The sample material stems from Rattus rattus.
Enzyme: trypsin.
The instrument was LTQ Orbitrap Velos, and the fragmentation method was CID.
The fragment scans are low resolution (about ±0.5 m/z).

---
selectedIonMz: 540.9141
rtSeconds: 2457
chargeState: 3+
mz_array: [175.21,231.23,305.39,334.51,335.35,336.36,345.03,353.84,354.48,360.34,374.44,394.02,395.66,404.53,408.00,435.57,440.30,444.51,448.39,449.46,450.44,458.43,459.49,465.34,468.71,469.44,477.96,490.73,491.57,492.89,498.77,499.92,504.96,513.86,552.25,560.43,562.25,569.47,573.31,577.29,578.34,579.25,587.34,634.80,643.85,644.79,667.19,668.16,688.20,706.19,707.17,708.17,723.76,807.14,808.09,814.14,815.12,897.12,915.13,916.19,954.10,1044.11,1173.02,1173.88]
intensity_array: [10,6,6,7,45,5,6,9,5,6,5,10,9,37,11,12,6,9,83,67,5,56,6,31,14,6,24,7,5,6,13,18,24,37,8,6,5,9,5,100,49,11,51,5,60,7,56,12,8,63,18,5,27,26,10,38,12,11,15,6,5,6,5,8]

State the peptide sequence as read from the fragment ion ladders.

Given a precursor m/z of 540.9141 and a charge of 3+, the neutral mass equals 1619.720 Da.

The y series is read from the C-terminus and starts from water plus a proton (19.018):
y1 175.21: +156.19 = R
y3 448.39: +273.18 = tentatively C(+57.02) + L/I, or S + W, order unknown
y4 577.29: +128.90 = E
y5 706.19: +128.90 = E
y6 807.14: +100.95 = T
Gap from the last y ion to MH+: 813.59 = a gap, not read here

From a start of one proton (1.007), the b ions read from the N-terminal end:
b1 465.34: +464.33 = C(+57.02) with the terminal +304.21
b2 552.25: +86.91 = S
b3 667.19: +114.94 = D
b4 814.14: +146.95 = F
b5 915.13: +100.99 = T

From these steps alone: [iTRAQ8plex]-C[Carbamidomethyl]SDFTEE[273.18]R.

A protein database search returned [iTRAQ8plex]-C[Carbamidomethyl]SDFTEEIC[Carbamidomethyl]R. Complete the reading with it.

IC[Carbamidomethyl] weighs 273.115, for the gap of 273.18.
The peptide's calculated mass is 1619.723 Da.

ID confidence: 0.99
Assigned peaks: {"577.29": "y4", "448.39": "y3", "706.19": "y5", "643.85": "b8++", "458.43": "b5++", "667.19": "b3", "587.34": "b7++", "578.34": "y4 13C", "814.14": "b4", "513.86": "b6-H2O++", "404.53": "y6++", "465.34": "b1", "723.76": "b9++", "807.14": "y6", "477.96": "y7++", "707.17": "y5 13C", "915.13": "b5", "468.71": "y7-H2O++", "815.12": "b4 13C", "668.16": "b3 13C", "175.21": "y1", "808.09": "y6 13C", "395.66": "y6-NH3++ or y6-H2O++", "353.84": "y5++", "688.20": "y5-H2O", "552.25": "b2", "916.19": "b5 13C", "634.80": "b8-H2O++"}